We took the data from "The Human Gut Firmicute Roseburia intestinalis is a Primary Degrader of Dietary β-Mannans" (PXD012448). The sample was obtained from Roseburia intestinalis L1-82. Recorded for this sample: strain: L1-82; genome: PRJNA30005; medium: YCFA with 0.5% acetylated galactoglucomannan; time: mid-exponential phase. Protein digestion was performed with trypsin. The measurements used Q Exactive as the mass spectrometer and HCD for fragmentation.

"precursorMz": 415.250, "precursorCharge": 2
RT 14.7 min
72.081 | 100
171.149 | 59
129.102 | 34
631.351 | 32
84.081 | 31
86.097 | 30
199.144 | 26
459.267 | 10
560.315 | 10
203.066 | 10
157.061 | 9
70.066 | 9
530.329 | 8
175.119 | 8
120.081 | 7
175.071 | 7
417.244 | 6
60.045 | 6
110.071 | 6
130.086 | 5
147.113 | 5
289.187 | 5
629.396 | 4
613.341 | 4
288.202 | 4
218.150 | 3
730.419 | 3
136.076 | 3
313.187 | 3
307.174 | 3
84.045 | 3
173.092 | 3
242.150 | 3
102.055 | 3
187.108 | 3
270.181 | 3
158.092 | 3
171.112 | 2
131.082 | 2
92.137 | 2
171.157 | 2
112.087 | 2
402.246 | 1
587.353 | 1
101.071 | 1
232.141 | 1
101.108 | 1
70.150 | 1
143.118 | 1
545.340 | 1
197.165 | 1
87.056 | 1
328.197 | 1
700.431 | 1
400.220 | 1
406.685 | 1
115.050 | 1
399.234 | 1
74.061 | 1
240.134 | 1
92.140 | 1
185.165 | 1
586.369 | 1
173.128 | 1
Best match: VVATGGLGR
Conf.: 99%
Chemical formula: C35H64N12O11
Backbone bonds with an ion: 7 of 8
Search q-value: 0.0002
Protein match: Type III pantothenate kinase (coaX, C7G5P8)
Residues: 218-226
Taxon: Roseburia intestinalis
Precursor neutral mass: 828.485 Da
Assignments:
  72.081 imm(V)
  74.061 imm(T)
  86.097 imm(L/I)
  87.056 int GG-CO
  112.087 imm(R-NH3)
  115.050 int GG
  143.118 int VA-CO
  158.092 y1-NH3
  171.112 int VA
  171.149 a2
  173.092 int AT
  175.119 y1
  199.144 b2
  232.141 y2
  270.181 b3
  307.174 y7-H2O^2+
  328.197 y3-NH3
  402.246 y4
  459.267 y5
  560.315 y6
  613.341 y7-H2O
  631.351 y7
  730.419 y8